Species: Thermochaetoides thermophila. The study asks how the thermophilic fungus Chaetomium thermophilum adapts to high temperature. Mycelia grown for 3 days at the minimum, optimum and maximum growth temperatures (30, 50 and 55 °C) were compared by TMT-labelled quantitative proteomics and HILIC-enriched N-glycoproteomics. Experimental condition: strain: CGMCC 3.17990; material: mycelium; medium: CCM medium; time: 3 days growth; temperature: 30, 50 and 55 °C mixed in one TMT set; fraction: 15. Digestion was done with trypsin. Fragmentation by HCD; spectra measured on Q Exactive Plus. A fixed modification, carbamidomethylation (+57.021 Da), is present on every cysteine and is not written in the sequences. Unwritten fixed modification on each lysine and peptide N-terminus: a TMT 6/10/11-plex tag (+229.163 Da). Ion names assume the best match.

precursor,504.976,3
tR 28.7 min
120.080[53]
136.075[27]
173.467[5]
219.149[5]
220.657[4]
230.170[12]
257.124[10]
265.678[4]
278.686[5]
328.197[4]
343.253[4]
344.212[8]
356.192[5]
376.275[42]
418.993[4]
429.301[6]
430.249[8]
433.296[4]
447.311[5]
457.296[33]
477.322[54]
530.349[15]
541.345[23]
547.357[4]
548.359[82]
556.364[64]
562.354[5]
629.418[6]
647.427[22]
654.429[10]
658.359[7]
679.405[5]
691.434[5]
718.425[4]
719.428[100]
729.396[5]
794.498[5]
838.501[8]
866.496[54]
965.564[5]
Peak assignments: {"y(1) +K": 376.275, "y(2) +T": 477.322, "y(3) +A": 548.359, "y(4) +V": 647.427, "y(5) +F": 794.498, "b(1) +N": 344.212, "b(2) +I": 457.296, "b(3) +V": 556.364, "b(4) +Y": 719.428, "b(5) +F": 866.496, "b(6) +V": 965.564, "y(3)-H2O": 530.349, "y(3)-H2O^2+": 265.678, "y(4)-H2O": 629.418, "a(2)": 429.301, "a(4)": 691.434, "a(5)": 838.501, "imm(F)": 120.080, "imm(Y)": 136.075, "whole tag": 230.170}
Peptide call: NIVYFVATK (0.99)
Backbone bonds with an ion: 8 of 8
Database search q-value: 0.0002
Protein match: Probable dipeptidyl-aminopeptidase B (CTHT_0073090, G0SHR4)
Organism: Chaetomium thermophilum
Neutral mass: 1511.906 Da
Residues the ladder does not order: none